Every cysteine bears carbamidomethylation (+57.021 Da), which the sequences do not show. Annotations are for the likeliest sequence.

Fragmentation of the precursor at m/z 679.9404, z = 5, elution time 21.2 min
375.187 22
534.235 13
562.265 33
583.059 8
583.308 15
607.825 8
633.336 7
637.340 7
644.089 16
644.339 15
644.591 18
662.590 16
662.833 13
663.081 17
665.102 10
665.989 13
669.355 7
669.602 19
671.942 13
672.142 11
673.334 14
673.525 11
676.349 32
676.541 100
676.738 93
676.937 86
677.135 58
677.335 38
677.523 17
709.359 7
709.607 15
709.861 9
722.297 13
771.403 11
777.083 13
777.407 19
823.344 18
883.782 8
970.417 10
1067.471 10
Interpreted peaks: 375.187 b6²⁺ | 534.235 y9²⁺ | 562.265 y5 | 676.349 prec-H2O⁵⁺ | 676.541 prec-NH3⁵⁺ | 676.738 prec-NH3⁵⁺ M+1 | 676.937 prec-NH3⁵⁺ M+2 | 677.135 prec-NH3⁵⁺ M+3 | 722.297 y6 | 777.083 b19³⁺ | 823.344 y7 | 970.417 y8 | 1067.471 y9
Peptide call: SFSRRDHLVRHQRTHTGEKPFTCPTCGK
Est. probability: 60%
Observed mass: 3394.666 Da

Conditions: This sample is of Homo sapiens origin. Conditions of this sample: strain: U2OS; treatment: untreated; time: 0 h; extract: His10-SUMO-2 conjugate purification (denaturing). The protein sample was treated with trypsin for digestion. For these spectra the fragmentation method was HCD.